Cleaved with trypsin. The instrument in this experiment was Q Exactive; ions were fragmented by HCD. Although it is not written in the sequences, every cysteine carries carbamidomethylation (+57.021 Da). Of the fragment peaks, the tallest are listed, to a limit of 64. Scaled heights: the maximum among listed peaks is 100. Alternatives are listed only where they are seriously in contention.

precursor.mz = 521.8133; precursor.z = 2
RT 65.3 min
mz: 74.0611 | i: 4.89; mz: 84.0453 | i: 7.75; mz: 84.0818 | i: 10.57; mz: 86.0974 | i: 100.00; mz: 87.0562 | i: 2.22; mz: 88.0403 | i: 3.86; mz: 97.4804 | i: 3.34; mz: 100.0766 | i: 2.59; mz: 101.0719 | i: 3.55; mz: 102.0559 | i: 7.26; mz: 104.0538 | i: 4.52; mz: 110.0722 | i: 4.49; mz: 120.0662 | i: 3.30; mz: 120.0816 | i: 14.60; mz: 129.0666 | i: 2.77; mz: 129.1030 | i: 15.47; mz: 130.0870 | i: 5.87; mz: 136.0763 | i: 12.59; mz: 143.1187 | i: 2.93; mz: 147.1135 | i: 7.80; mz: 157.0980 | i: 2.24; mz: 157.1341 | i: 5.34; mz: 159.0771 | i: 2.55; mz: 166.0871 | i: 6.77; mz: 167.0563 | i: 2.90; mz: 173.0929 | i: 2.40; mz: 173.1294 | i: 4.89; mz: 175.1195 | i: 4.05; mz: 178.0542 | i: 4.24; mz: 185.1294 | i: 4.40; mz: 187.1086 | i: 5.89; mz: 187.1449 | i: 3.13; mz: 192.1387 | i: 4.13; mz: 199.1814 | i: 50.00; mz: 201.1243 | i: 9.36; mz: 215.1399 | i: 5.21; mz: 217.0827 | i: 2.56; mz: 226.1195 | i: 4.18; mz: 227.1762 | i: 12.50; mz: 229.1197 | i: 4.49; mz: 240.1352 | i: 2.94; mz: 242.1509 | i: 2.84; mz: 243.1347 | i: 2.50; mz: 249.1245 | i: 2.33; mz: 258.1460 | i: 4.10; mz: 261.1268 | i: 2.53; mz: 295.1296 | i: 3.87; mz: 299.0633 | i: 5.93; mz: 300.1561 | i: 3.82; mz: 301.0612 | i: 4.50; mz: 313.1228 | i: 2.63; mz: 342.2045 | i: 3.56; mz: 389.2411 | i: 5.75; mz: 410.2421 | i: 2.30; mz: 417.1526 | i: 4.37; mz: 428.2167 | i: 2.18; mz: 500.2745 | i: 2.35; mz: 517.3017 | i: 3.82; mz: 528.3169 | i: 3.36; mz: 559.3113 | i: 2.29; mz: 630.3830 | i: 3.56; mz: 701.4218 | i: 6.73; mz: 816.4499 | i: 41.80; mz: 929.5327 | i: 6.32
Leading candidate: LLDAIQLEK 99%
Monoisotopic mass: 1041.6070 Da; Precursor error: +4.8 ppm; Bonds covered: 7 of 8; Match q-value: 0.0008; Order not fixed by the main ion series: L7-E8
Peak assignments:
ion	m/z
imm(E-H2O)	84.0453
imm(K-NH3)	84.0818
imm(L/I)	86.0974
imm(D)	88.0403
imm(Q)	101.0719
imm(E)	102.0559
y1-H2O	129.1030
y1-NH3	130.0870
y1	147.1135
AI-CO internal	157.1341
AI internal	185.1294
a2	199.1814
LD-CO internal	201.1243
LE-CO internal	215.1399
b2	227.1762
LD internal	229.1197
IQ internal	242.1509
LE internal	243.1347
y2-H2O	258.1460
LDA internal	300.1561
b3	342.2045
y3	389.2411
DAIQ internal	428.2167
y4-NH3	500.2745
y4	517.3017
y5	630.3830
y6	701.4218
y7	816.4499
y8	929.5327